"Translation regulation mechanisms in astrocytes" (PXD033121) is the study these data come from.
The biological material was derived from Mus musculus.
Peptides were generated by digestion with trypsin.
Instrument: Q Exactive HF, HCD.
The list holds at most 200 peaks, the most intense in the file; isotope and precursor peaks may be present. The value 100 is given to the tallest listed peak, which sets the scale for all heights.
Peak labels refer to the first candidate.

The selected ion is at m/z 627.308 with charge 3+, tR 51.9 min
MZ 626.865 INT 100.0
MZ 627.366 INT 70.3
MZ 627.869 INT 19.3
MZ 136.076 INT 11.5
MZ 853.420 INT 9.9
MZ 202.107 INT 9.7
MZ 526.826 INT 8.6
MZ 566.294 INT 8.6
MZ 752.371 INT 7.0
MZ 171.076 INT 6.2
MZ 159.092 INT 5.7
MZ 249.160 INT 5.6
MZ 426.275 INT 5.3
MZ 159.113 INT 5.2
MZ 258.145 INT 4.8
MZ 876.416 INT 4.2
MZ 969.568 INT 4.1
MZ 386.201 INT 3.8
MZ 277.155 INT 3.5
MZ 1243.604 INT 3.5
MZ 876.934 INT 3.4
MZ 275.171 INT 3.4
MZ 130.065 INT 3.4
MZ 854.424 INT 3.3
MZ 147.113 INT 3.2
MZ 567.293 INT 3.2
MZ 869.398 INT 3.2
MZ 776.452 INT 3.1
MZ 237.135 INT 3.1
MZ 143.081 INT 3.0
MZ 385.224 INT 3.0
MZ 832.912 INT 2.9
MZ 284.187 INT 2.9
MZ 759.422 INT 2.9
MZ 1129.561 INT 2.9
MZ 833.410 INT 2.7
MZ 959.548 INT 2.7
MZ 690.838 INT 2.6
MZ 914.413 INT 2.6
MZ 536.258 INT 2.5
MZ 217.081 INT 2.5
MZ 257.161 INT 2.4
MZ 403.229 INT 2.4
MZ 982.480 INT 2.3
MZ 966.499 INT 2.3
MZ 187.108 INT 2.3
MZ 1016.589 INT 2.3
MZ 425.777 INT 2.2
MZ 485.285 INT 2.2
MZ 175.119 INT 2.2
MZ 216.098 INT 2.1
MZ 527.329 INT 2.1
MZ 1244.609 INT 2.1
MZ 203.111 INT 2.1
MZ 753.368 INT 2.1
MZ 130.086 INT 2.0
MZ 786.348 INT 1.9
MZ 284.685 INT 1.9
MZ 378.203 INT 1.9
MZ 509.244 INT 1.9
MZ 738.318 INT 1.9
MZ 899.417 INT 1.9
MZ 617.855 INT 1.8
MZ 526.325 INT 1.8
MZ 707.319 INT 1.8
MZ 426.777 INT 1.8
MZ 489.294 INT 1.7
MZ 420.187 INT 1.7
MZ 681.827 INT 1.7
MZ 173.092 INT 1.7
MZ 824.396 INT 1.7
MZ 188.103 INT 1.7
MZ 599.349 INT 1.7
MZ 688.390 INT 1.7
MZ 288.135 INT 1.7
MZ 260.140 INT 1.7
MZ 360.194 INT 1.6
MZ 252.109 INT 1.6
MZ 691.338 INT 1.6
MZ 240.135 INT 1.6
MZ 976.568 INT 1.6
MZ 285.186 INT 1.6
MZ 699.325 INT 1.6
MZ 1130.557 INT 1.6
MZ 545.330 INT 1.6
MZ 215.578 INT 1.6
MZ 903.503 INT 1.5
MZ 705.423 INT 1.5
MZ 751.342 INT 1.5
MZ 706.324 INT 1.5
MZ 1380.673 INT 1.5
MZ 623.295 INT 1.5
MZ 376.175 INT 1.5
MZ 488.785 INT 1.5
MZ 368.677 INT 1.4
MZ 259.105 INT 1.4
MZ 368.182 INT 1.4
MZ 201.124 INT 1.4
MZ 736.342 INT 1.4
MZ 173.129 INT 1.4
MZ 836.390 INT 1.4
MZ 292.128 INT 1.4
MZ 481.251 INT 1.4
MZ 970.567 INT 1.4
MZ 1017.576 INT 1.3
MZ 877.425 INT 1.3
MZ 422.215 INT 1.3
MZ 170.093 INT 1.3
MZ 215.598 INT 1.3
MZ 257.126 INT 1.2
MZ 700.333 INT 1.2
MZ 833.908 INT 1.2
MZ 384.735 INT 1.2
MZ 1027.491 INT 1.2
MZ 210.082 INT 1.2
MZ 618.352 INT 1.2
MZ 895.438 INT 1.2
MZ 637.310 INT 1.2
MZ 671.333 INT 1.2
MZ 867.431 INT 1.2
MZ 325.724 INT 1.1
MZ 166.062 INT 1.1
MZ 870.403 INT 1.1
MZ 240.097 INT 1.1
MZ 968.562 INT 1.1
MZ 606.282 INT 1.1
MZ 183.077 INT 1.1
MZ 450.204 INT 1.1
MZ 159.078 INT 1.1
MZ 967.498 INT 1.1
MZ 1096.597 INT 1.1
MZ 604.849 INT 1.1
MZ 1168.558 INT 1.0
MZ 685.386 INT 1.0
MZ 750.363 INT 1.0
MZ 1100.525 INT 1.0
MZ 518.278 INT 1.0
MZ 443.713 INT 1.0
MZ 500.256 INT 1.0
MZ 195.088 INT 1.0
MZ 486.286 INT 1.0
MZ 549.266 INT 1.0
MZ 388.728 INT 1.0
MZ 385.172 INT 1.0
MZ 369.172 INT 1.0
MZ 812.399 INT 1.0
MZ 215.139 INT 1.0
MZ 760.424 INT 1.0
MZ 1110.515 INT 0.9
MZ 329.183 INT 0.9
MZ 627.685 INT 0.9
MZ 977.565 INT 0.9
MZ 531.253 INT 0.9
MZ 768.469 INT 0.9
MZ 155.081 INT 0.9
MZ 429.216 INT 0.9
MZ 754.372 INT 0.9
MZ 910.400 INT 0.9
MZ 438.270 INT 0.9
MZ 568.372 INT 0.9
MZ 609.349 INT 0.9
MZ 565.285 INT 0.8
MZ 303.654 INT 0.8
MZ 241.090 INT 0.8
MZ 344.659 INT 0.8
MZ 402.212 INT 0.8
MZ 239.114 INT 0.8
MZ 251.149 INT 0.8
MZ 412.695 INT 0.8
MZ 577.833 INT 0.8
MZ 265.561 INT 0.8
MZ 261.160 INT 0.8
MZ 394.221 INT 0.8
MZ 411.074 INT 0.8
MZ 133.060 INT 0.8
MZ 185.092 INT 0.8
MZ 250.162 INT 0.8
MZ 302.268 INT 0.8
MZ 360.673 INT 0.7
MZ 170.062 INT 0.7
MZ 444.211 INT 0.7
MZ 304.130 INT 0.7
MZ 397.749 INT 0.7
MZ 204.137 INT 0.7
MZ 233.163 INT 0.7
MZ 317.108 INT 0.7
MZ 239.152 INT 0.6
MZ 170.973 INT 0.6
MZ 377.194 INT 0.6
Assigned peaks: 130.09 [y1-NH3]; 136.08 [imm(Y)]; 147.11 [y1]; 159.09 [imm(W)]; 188.10 [a2]; 216.10 [b2]; 257.16 [y2-H2O]; 258.15 [y2-NH3]; 259.11 [int(SGN)]; 275.17 [y2]; 360.19 [int(YLT-H2O)]; 368.18 [y5-NH3++]; 376.18 [b7++]; 378.20 [int(YLT)]; 386.20 [y3-NH3]; 403.23 [y3]; 420.19 [int(YQQ)]; 422.22 [int(GNIH)]; 549.27 [y4-NH3]; 565.29 [y8++]; 566.29 [y4]; 567.29 [y4 isotope]; 637.31 [b6]; 681.83 [y10-H2O++]; 690.84 [y10++]; 691.34 [y10++ isotope]; 751.34 [b7]; 752.37 [y5]; 824.40 [y13-NH3++]; 832.91 [y13++]; 833.41 [y13++ isotope]; 833.91 [y13++ 2nd isotope]; 836.39 [y6-NH3]; 853.42 [y6]; 854.42 [y6 isotope]; 867.43 [y14-H2O++]; 876.42 [y14++]; 914.41 [b8]; 966.50 [y7]; 967.50 [y7 isotope]; 1027.49 [b9]; 1110.52 [b10-H2O]; 1129.56 [y8]; 1130.56 [y8 isotope]; 1243.60 [y9]; 1244.61 [y9 isotope]; 1380.67 [y10]
Peptide: [Carbamidomethyl]-ASGNIHNYLTWYQQK - 80%; none of these - 20%
Precursor neutral mass: 1878.902 Da